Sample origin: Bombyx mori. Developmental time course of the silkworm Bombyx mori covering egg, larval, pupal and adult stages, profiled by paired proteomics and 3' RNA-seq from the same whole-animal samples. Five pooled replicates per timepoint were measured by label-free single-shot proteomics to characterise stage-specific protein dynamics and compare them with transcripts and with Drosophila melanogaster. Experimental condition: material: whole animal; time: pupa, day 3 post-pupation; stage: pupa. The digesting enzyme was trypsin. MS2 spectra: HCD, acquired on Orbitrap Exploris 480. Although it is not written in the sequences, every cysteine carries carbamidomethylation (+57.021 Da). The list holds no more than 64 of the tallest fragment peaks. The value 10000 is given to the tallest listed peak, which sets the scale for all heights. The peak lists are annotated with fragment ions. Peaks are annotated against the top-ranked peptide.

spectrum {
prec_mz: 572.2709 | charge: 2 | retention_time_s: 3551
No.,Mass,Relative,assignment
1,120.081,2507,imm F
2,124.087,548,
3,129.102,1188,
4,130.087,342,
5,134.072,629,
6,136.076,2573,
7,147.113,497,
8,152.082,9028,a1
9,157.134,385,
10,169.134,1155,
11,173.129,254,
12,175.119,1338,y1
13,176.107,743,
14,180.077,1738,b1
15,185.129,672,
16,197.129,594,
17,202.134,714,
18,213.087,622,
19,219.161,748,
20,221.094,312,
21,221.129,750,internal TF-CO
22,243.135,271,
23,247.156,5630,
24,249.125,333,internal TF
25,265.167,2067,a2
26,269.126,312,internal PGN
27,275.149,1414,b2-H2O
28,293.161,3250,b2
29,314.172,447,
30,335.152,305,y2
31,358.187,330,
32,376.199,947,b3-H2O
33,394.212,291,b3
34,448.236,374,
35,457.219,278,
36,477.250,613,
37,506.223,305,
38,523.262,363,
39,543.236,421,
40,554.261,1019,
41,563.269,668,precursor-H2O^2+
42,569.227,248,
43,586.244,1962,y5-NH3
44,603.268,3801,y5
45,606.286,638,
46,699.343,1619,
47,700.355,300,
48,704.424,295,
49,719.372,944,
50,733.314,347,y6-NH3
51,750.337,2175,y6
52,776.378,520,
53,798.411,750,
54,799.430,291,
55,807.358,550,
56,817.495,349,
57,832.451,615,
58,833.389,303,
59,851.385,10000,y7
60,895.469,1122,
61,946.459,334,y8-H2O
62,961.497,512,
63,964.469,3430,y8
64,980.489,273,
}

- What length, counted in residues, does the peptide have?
  9 residues long.

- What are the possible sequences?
  [Acetyl]-HLTFPGNCR
Chance of being right: 90%

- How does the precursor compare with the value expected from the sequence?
  Theoretical m/z = 572.2718, thus error = -1.6 ppm.

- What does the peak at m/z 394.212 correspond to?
  The ion b3 gives the peak at m/z 394.212; it corresponds to the first 3 residues (HLT), charge 1+.

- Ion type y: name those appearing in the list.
  y1, y2, y5, y6, y7 and y8.

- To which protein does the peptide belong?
  Apolipophorins (A0A8R2AHC4), residues 2761 to 2769 (other genes whose proteins hold it: 2).